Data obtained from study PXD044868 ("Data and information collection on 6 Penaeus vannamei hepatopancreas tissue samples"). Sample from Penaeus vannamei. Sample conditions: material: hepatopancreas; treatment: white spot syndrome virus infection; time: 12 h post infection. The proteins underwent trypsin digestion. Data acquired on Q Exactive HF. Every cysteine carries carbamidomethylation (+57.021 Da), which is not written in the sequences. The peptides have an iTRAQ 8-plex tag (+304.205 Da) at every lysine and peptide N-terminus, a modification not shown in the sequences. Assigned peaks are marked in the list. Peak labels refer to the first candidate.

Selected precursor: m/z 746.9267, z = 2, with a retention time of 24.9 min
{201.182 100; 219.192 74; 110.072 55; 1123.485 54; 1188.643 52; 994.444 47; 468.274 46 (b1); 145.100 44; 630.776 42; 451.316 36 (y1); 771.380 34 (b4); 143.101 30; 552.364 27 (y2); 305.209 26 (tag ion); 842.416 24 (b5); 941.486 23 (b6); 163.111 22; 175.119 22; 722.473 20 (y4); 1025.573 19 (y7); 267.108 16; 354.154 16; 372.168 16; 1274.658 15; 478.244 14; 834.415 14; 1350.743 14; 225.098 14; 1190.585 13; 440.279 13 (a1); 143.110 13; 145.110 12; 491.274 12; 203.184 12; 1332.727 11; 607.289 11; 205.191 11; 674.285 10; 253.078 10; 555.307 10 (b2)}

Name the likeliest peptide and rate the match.
YSTDAVTK, 0.99

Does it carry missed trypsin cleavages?
The peptide contains none.

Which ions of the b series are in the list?
b1, b2, b4, b5 and b6.

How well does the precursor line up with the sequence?
The m/z calculates to 746.9270, so the error is -0.4 ppm.